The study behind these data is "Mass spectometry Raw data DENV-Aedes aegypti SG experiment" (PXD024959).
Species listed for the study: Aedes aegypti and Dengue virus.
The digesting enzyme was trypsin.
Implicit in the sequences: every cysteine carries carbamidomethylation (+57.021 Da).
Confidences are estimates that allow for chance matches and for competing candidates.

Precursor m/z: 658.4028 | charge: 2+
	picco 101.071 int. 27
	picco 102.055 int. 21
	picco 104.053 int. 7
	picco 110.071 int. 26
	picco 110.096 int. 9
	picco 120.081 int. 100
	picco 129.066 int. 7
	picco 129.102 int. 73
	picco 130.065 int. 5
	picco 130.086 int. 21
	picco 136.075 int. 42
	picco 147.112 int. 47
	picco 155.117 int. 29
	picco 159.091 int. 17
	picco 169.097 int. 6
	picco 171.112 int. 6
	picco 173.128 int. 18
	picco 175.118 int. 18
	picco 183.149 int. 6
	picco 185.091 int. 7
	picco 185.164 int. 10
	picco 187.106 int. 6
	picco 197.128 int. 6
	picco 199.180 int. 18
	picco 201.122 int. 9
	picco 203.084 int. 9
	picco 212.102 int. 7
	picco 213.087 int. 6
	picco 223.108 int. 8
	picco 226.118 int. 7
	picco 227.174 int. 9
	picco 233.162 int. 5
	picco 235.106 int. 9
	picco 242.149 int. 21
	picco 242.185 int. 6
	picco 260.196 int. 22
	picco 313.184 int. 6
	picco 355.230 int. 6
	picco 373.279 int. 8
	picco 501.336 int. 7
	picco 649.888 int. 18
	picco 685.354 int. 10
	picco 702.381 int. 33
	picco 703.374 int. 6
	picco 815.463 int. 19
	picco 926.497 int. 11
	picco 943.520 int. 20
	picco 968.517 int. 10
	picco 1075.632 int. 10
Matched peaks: 147.112 -> y(1), 260.196 -> y(2), 373.279 -> y(3), 501.336 -> y(4), 155.117 -> b(1), 242.149 -> b(2), 313.184 -> b(3), 702.381 -> b(6), 815.463 -> b(7), 943.520 -> b(8), 129.102 -> y(1)-H2O, 130.086 -> y(1)-NH3, 242.185 -> y(2)-H2O, 685.354 -> b(6)-NH3, 926.497 -> b(8)-NH3, 649.888 -> precursor-NH3 2+, 199.180 -> LL-CO internal, 227.174 -> LL internal, 355.230 -> LLQ internal, 101.071 -> Q immonium, 102.055 -> E immonium, 120.081 -> F immonium
First choice: (+26.02)-KSAEFLLQLLK
ID confidence: 0.80